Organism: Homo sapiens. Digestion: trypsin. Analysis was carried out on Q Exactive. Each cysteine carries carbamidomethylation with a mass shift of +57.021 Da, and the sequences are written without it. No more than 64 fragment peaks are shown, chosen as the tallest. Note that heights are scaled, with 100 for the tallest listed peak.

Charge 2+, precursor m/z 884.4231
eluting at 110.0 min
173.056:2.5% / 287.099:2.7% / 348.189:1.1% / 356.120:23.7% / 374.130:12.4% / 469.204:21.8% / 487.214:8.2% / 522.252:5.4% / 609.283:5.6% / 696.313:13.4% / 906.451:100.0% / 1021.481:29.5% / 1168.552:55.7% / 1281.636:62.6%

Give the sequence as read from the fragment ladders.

Precursor (2+) at m/z 884.4231: neutral mass 1766.832 Da.

y series from the C-terminal end, starting value H2O + H+ (19.018):
y? 348.189: +329.171 = a gap that this step does not resolve
y? 522.252: +174.063 = maybe S + S
y? 609.283: +87.031 = S
y? 696.313: +87.030 = S
y? 906.451: +210.138 = possibly L/I + P
y? 1021.481: +115.030 = D
y? 1168.552: +147.071 = F
y? 1281.636: +113.084 = L/I
From the last y ion up to MH+: 486.20 = a gap that this step does not resolve

The b ladder begins at 1.007 (a proton) and is read from the N-terminus:
b? 173.056: +172.049 = possibly D + G
b? 287.099: +114.043 = N
b? 374.130: +87.031 = S
b? 487.214: +113.084 = L/I

These singly charged ions give only part of the sequence: <172.049>NSLLFD<210.138>SS<174.063><329.171>. Mass does not tell L from I, so L stands for either.

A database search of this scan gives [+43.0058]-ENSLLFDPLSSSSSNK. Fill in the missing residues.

Gap 172.049 -> [+43.0058]-E (172.048)
Gap 210.138 -> PL (210.137)
Gap 174.063 -> SS (174.064)
Gap 329.171 -> SNK (329.170)
Calculated mass 1766.832 Da; observed 1766.832 Da.

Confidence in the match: good, 85%
Peaks accounted for:
348.19  y3 +SNK
522.25  y5 +SS
609.28  y6 +S
696.31  y7 +S
906.45  y9 +PL
1021.48  y10 +D
1168.55  y11 +F
1281.64  y12 +L
173.06  b1 +[+43.0058]-E
287.10  b2 +N
374.13  b3 +S
487.21  b4 +L
356.12  b3-H2O
469.20  b4-H2O